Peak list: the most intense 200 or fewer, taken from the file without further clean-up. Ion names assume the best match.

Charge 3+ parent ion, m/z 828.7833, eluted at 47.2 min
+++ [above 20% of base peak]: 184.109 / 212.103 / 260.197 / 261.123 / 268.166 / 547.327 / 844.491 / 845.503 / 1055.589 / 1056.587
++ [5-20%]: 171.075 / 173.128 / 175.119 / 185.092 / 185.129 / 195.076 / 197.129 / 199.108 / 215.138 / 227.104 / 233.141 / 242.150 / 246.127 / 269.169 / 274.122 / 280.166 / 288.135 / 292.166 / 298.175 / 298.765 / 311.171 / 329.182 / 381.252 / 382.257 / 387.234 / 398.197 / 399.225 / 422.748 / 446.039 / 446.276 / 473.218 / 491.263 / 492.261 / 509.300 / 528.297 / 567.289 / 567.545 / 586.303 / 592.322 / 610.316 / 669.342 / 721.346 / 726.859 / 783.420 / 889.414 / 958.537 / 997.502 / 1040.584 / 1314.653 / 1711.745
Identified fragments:
y2+ 260.20
y3+ 446.28
y4+ 547.33
y7+ 844.49
y7++ 422.75
y8+ 958.54
y9+ 1055.59
y9++ 528.30
b2+ 292.17
b5++ 280.17
int PVA 268.17
int PSI 298.18
int PVAL 381.25
int PSIT 399.23
int ALQC[+57.0215] 473.22
int PNPSIT 610.32
int PVALQC[+57.0215] 669.34
int PVA iso1 269.17
y9+ iso1 1056.59
Candidate peptides: {"YKPVALQC[+57.0215]IAN[+0.9840]GIPNPSITWLK": "more likely than not, 80%", "YKPVALQ[+0.9840]C[+57.0215]IANGIPNPSITWLK": "less likely, 10%"}
Protein: Hemicentin-1 (HMCN1, Q96RW7)
Species: Homo sapiens
Observed mass: 2483.328 Da

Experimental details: Organism of origin: Homo sapiens. enzyme=trypsin. Spectra were acquired by HCD fragmentation.